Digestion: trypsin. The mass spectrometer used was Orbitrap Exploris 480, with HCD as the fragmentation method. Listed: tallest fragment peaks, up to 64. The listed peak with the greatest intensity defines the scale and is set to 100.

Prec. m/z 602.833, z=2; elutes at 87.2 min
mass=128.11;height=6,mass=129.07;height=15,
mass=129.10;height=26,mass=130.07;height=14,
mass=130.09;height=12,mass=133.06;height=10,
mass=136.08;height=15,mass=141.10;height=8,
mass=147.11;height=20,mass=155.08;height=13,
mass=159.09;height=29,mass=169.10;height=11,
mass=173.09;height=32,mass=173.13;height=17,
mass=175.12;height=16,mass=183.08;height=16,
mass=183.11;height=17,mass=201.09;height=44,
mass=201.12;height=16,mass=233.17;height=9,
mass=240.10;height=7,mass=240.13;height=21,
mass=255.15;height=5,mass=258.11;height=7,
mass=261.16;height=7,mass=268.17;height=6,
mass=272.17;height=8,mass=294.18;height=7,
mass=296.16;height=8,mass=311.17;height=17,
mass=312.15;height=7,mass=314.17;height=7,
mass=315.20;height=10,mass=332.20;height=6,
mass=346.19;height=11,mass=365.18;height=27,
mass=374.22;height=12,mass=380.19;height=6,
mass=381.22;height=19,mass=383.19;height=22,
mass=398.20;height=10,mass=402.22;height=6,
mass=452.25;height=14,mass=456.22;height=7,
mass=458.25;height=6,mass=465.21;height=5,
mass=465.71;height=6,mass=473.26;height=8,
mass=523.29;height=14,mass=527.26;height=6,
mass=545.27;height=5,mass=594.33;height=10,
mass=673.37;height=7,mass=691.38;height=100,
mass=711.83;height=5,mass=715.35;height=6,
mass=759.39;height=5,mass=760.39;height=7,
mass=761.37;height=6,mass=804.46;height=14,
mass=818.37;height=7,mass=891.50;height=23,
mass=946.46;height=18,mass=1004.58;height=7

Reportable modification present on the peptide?
No, none.

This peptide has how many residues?
Its length is 12 residues.

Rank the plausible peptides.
{"EALSLPAAASFK": "very strong, 99%"}

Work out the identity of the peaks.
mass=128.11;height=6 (?),mass=129.07;height=15 (?),
mass=129.10;height=26 (y1-H2O),mass=130.07;height=14 (?),
mass=130.09;height=12 (y1-NH3),mass=133.06;height=10 (?),
mass=136.08;height=15 (?),mass=141.10;height=8 (internal PA-CO),
mass=147.11;height=20 (y1),mass=155.08;height=13 (?),
mass=159.09;height=29 (?),mass=169.10;height=11 (internal PA),
mass=173.09;height=32 (a2),mass=173.13;height=17 (internal LS-CO),
mass=175.12;height=16 (?),mass=183.08;height=16 (b2-H2O),
mass=183.11;height=17 (internal LS-H2O),mass=201.09;height=44 (b2),
mass=201.12;height=16 (internal LS),mass=233.17;height=9 (?),
mass=240.10;height=7 (?),mass=240.13;height=21 (internal PAA),
mass=255.15;height=5 (?),mass=258.11;height=7 (?),
mass=261.16;height=7 (?),mass=268.17;height=6 (?),
mass=272.17;height=8 (?),mass=294.18;height=7 (y2),
mass=296.16;height=8 (b3-H2O),mass=311.17;height=17 (internal PAAA),
mass=312.15;height=7 (?),mass=314.17;height=7 (b3),
mass=315.20;height=10 (?),mass=332.20;height=6 (?),
mass=346.19;height=11 (y7++),mass=365.18;height=27 (?),
mass=374.22;height=12 (?),mass=380.19;height=6 (?),
mass=381.22;height=19 (y3),mass=383.19;height=22 (b4-H2O),
mass=398.20;height=10 (internal PAAAS),mass=402.22;height=6 (?),
mass=452.25;height=14 (y4),mass=456.22;height=7 (?),
mass=458.25;height=6 (?),mass=465.21;height=5 (?),
mass=465.71;height=6 (?),mass=473.26;height=8 (?),
mass=523.29;height=14 (y5),mass=527.26;height=6 (?),
mass=545.27;height=5 (internal PAAASF),mass=594.33;height=10 (y6),
mass=673.37;height=7 (y7-H2O),mass=691.38;height=100 (y7),
mass=711.83;height=5 (?),mass=715.35;height=6 (?),
mass=759.39;height=5 (?),mass=760.39;height=7 (?),
mass=761.37;height=6 (?),mass=804.46;height=14 (y8),
mass=818.37;height=7 (?),mass=891.50;height=23 (y9),
mass=946.46;height=18 (?),mass=1004.58;height=7 (y10)

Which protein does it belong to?
Bifunctional purine biosynthesis protein ATIC (A0A8R2HNV9), residues 256 to 267.

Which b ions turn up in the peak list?
b2 and b3.